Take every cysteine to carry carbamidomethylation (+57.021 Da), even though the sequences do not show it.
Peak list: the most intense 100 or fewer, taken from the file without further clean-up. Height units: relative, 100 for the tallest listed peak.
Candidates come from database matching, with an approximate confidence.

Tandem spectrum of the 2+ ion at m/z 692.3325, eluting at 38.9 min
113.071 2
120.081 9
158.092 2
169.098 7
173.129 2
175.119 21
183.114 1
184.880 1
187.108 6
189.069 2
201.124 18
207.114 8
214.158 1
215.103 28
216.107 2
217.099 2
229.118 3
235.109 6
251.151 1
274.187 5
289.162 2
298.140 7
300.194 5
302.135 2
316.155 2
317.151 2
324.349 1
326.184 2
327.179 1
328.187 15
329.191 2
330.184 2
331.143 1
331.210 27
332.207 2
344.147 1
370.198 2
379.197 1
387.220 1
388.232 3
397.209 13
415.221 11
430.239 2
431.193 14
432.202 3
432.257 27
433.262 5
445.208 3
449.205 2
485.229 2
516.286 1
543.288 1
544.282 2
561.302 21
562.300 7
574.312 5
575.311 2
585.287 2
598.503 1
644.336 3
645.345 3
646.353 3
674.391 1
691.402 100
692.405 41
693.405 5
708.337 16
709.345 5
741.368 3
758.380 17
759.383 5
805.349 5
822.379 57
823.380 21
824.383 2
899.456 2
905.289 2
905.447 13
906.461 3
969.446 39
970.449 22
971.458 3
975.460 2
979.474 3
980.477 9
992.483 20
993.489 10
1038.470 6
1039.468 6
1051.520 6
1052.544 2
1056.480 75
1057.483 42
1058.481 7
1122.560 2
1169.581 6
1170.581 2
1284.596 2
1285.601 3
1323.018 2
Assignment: VDISFNM[+15.9949]ETGVR
Estimated confidence: 99%
PTMs: oxidation on M7
Precursor mass error: +0.3 ppm
Explained intensity: 69%
Protein match: Terminal nucleotidyltransferase 4A (TENT4A, Q5XG87)
Position in protein: 351-362
Species: Homo sapiens
Measured neutral mass: 1382.650 Da
Order not fixed by the main ion series: none
Fragment annotation: 175.119 [y1], 274.187 [y2], 331.210 [y3], 432.257 [y4], 561.302 [y5], 708.337 [y6], 822.379 [y7], 969.446 [y8], 485.229 [y8(2+)], 1056.480 [y9], 585.287 [y10(2+)], 1284.596 [y11], 215.103 [b2], 328.187 [b3], 415.221 [b4], 158.092 [y1-17], 543.288 [y5-18], 644.336 [y6-64], 758.380 [y7-64], 905.447 [y8-64], 992.483 [y9-64], 1038.470 [y9-18], 397.209 [b4-18], 544.282 [b5-18], 187.108 [a2], 300.194 [a3], 173.129 [IS-28 internal], 183.114 [IS-18 internal], 201.124 [IS internal], 207.114 [SF-28 internal], 217.099 [SF-18 internal], 229.118 [DI internal], 235.109 [SF internal], 120.081 [imm F], 216.107 [b2+i], 329.191 [b3+i], 433.262 [y4+i], 562.300 [y5+i], 709.345 [y6+i], 759.383 [y7-64+i], 823.380 [y7+i], 824.383 [y7+2i], 970.449 [y8+i], 971.458 [y8+2i], 993.489 [y9-64+i], 1039.468 [y9-18+i], 1057.483 [y9+i], 1058.481 [y9+2i], 1285.601 [y11+i]

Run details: Sample organism: Homo sapiens. Protease: trypsin. Fragmentation mode: HCD.